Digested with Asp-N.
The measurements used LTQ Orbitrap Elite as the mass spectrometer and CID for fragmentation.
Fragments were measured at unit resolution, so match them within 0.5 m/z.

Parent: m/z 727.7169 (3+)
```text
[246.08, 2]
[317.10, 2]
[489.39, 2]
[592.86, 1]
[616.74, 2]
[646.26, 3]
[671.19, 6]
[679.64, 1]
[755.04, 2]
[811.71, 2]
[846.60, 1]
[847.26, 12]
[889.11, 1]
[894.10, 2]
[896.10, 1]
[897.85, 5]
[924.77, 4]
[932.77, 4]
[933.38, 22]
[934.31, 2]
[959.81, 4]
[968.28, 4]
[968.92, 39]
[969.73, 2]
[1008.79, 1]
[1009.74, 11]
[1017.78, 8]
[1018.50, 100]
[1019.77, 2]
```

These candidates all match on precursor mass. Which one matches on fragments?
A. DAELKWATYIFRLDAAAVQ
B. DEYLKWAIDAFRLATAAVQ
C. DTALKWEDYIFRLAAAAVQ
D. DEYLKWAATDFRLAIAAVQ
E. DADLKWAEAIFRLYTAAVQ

Pick B, DEYLKWAIDAFRLATAAVQ. Count of matched b and y ions: 7 for A, 12 for B, 7 for C, 9 for D and 8 for E.

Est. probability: 99%
Ions assigned:
  847.26 b14++
  897.85 b15++
  933.38 b16++
  968.92 y17++ or b17++
  1018.50 b18++
  1019.77 b8